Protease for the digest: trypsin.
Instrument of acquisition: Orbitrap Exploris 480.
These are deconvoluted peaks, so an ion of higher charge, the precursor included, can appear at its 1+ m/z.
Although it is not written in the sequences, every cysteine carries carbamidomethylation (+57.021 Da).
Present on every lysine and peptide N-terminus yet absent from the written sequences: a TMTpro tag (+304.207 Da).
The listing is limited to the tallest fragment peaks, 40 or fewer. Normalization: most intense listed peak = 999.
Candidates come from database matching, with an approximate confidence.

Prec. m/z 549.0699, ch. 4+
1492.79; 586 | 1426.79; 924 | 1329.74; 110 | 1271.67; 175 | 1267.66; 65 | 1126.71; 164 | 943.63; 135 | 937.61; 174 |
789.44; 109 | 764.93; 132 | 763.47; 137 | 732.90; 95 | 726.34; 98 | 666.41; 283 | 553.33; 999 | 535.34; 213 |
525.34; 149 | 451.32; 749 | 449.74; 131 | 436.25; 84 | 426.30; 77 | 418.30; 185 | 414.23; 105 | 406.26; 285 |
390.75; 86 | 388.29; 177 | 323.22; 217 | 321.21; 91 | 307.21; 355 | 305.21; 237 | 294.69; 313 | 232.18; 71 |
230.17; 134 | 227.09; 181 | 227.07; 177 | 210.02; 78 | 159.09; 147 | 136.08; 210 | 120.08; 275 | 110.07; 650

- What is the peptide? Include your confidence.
  TFITPLDRDEIHK (0.99)

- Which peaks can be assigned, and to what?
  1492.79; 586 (b10) | 1426.79; 924 (y9) | 1329.74; 110 (y8) | 1271.67; 175 (?) | 1267.66; 65 (?) | 1126.71; 164 (?) | 943.63; 135 (?) | 937.61; 174 (?) |
789.44; 109 (?) | 764.93; 132 (?) | 763.47; 137 (?) | 732.90; 95 (?) | 726.34; 98 (int(PLDRDE)) | 666.41; 283 (b3) | 553.33; 999 (b2) | 535.34; 213 (?) |
525.34; 149 (a2) | 451.32; 749 (y1) | 449.74; 131 (?) | 436.25; 84 (?) | 426.30; 77 (?) | 418.30; 185 (?) | 414.23; 105 (?) | 406.26; 285 (b1) |
390.75; 86 (?) | 388.29; 177 (?) | 323.22; 217 (?) | 321.21; 91 (?) | 307.21; 355 (?) | 305.21; 237 (whole tag) | 294.69; 313 (y2^2) | 232.18; 71 (?) |
230.17; 134 (?) | 227.09; 181 (?) | 227.07; 177 (?) | 210.02; 78 (?) | 159.09; 147 (?) | 136.08; 210 (?) | 120.08; 275 (imm(F)) | 110.07; 650 (imm(H))

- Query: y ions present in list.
  y1, y2, y8 and y9.

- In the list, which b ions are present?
  b1, b2, b3 and b10.